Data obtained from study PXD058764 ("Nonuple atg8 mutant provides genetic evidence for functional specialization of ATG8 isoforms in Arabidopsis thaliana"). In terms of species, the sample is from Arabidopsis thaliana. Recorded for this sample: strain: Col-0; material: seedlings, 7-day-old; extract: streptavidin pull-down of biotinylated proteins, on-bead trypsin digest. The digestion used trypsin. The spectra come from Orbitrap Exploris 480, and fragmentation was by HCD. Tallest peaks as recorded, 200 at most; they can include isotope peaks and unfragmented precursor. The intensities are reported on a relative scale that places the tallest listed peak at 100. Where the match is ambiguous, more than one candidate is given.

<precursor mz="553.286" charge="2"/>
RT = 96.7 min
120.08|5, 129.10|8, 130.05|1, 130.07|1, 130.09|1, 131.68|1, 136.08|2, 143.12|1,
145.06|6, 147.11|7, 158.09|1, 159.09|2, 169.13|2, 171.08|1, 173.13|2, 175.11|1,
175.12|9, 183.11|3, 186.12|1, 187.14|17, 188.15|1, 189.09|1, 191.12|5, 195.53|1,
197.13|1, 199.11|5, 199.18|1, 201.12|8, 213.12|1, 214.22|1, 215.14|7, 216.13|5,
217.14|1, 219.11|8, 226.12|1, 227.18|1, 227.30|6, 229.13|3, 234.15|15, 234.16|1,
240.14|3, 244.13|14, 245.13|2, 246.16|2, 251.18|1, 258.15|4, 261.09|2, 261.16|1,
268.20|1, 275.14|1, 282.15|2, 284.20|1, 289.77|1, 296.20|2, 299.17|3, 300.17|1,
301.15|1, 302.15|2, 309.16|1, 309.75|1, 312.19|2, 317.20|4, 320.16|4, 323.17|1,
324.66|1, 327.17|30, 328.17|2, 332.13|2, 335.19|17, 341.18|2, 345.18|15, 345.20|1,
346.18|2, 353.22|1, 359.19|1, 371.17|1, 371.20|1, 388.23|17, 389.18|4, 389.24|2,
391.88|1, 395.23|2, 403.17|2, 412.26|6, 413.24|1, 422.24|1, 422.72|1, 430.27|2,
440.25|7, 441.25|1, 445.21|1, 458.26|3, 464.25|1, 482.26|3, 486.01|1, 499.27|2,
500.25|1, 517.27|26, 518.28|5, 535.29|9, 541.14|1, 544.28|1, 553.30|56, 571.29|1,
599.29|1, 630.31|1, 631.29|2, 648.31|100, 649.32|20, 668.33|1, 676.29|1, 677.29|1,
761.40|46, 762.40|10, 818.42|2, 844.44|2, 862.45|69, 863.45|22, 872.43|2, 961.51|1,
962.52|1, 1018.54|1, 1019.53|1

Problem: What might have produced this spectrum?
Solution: SGVTIMEAAAR
Conf.: very strong, 99%

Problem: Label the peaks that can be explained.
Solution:
145.06	b2
158.09	y1-NH3
173.13	int. VT-CO
175.12	y1
183.11	int. VT-H2O
187.14	int. TI-CO
188.15	int. TI-CO iso1
197.13	int. TI-H2O
201.12	int. VT
215.14	int. TI
216.13	a3
217.14	int. IM-CO
226.12	b3-H2O
229.13	y2-NH3
240.14	int. GVT-H2O
244.13	b3
245.13	int. IM
246.16	y2
258.15	int. GVT
261.09	int. ME
300.17	y3-NH3
317.20	y3
324.66	y6^2
327.17	b4-H2O
328.17	int. TIM-H2O
332.13	int. MEA
345.18	b4
346.18	int. TIM
371.20	y4-NH3
388.23	y4
389.24	y4 iso1
403.17	int. MEAA
422.72	y8-H2O^2
430.27	a5
440.25	b5-H2O
441.25	b5-H2O iso1
445.21	int. IMEA
458.26	b5
499.27	y5-H2O
500.25	y5-NH3
517.27	y5
518.28	y5 iso1
544.28	p-H2O^2
571.29	b6-H2O
630.31	y6-H2O
631.29	y6-NH3
648.31	y6
649.32	y6 iso1
761.40	y7
762.40	y7 iso1
844.44	y8-H2O
862.45	y8
863.45	y8 iso1
961.51	y9
962.52	y9 iso1
1018.54	y10
1019.53	y10 iso1

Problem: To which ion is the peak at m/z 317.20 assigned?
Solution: m/z 317.20 = y3; the last 3 residues (AAR), charge 1+.